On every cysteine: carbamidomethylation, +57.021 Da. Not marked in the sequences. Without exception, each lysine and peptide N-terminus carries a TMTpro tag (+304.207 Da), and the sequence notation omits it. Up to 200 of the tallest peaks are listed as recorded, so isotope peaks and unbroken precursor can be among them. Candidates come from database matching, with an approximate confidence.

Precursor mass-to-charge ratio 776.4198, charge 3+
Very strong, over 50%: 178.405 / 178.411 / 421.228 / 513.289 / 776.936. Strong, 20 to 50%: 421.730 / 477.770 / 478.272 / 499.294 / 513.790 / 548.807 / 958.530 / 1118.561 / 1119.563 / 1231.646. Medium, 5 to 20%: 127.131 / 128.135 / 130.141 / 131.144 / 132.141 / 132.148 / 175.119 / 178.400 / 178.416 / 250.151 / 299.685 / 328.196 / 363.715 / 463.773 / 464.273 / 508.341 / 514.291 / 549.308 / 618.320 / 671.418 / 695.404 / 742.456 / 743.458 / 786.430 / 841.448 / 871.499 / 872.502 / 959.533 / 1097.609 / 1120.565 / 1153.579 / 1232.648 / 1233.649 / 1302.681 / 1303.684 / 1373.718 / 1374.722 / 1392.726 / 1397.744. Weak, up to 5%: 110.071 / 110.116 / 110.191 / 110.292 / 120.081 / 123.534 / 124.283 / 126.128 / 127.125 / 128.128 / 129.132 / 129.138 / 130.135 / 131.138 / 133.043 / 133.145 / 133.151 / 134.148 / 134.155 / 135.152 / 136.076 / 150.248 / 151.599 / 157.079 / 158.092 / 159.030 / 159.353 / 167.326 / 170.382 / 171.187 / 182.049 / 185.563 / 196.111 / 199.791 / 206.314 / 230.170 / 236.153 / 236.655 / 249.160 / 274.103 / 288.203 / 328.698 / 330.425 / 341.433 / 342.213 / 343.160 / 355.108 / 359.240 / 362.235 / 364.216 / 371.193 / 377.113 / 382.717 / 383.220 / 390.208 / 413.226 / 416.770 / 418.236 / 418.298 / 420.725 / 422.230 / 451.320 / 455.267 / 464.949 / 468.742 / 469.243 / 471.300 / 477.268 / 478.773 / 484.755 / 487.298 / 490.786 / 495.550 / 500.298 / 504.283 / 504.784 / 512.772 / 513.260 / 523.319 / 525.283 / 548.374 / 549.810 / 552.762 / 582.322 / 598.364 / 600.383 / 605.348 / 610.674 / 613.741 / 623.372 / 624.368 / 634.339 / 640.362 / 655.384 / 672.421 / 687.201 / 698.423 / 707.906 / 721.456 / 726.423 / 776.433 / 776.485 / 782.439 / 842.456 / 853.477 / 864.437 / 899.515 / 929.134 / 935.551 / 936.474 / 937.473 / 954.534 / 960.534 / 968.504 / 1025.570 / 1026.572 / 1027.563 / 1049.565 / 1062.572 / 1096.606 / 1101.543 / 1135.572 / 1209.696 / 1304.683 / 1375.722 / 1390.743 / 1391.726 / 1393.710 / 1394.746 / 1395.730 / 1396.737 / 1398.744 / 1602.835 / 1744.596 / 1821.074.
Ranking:
1. GHVGADLAALCSEAALQAIR	firm
Formula: C93[13C]7H168N28[15N]2O31S | Precursor error: -0.5 ppm | Intensity explained: 63% | Species: Homo sapiens | Observed mass: 2326.238 Da | Specificity: one end was not made by the enzyme
Assignments: 421.228 is b6^2+, 513.289 is b8^2+, 477.770 is b7^2+, 1118.561 is y10, 513.790 is b8^2+ 13C, 548.807 is b9^2+, 421.730 is b6^2+ 13C, 1119.563 is y10 13C, 958.530 is y9, 478.272 is b7^2+ 13C, 1231.646 is y11, 499.294 is b2, 1303.684 is y12 13C, 1232.648 is y11 13C, 549.308 is b9^2+ 13C, 959.533 is y9 13C, 742.456 is y7, 1302.681 is y12, 1374.722 is y13 13C, 328.196 is b4^2+, 1373.718 is y13, 175.119 is y1, 871.499 is y8, 671.418 is y6, 363.715 is b5^2+, 250.151 is b2^2+, 841.448 is b6, 1120.565 is y10 13C2, 127.131 is reporter ion, 130.141 is reporter ion, 132.141 is reporter ion, 131.144 is reporter ion, 128.135 is reporter ion, 1097.609 is b9 13C, 872.502 is y8 13C, 1233.649 is y11 13C2, 132.148 is reporter ion, 743.458 is y7 13C, 299.685 is b3^2+, 514.291 is b8^2+ 13C2, 487.298 is y4, 131.138 is reporter ion, 954.534 is b7, 598.364 is b3, 422.230 is b6^2+ 13C2, 1096.606 is b9, 128.128 is reporter ion, 129.132 is reporter ion, 1025.570 is b8, 1026.572 is b8 13C, 127.125 is reporter ion, 130.135 is reporter ion, 134.155 is reporter ion, 600.383 is y5, 726.423 is b5, 133.145 is reporter ion, 1304.683 is y12 13C2, 133.151 is reporter ion, 1375.722 is y13 13C2, 500.298 is b2 13C, 359.240 is y3, 126.128 is reporter ion, 672.421 is y6 13C, 129.138 is reporter ion, 605.348 is b10^2+, 134.148 is reporter ion, 364.216 is b5^2+ 13C, 362.235 is b1, 135.152 is reporter ion, 655.384 is b4, 549.810 is b9^2+ 13C2, 960.534 is y9 13C2, 504.283 is b8-H2O^2+, 471.300 is a2, 328.698 is b4^2+ 13C, 377.113 is CSE internal, 133.043 is immonium C(cam), 478.773 is b7^2+ 13C2, 842.456 is b6 13C, 288.203 is y2, 1209.696 is b10, 864.437 is b15^2+, 371.193 is ADLA internal, 342.213 is y3-NH3, 1101.543 is y10-NH3, 504.784 is b8-H2O^2+ 13C, 698.423 is a5, 110.071 is immonium H, 343.160 is VGAD internal, 158.092 is y1-NH3

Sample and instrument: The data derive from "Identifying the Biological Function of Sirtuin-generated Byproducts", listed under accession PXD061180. Source species: Homo sapiens. Experimental condition: strain: HCT116; material: cell lysate; extract: soluble fraction after 48-58 °C heat gradient; multiplexed treatments: water control, O-acetyl-ADP-ribose, ADP-ribose, nicotinamide, NAD, AMP (1 mM each). The peptides result from digestion with trypsin. Instrument = Orbitrap Fusion Lumos; fragmentation = HCD.